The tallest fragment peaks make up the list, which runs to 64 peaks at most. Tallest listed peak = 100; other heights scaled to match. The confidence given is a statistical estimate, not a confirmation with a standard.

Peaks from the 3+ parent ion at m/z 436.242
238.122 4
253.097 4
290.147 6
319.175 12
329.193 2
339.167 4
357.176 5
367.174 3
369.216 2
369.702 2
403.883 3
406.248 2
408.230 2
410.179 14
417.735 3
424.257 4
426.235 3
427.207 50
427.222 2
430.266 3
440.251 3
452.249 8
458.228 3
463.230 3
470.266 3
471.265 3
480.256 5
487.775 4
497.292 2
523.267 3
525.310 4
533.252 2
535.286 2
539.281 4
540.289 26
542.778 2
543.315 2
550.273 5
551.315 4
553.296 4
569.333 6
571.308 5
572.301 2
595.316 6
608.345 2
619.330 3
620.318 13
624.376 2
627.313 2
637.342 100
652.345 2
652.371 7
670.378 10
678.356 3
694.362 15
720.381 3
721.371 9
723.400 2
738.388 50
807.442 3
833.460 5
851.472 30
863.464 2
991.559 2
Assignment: not identified

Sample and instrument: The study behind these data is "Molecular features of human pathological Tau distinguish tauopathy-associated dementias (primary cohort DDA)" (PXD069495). Taxon: Homo sapiens. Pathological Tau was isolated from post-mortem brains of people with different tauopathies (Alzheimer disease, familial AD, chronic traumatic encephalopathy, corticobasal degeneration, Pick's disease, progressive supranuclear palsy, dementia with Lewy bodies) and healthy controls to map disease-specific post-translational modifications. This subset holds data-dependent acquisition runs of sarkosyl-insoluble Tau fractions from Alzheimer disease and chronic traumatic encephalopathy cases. Recorded for this sample: material: cerebral cortex; clinical group: Alzheimer disease; extract: sarkosyl-insoluble fraction. Protein digestion was performed with trypsin. Run on timsTOF Pro.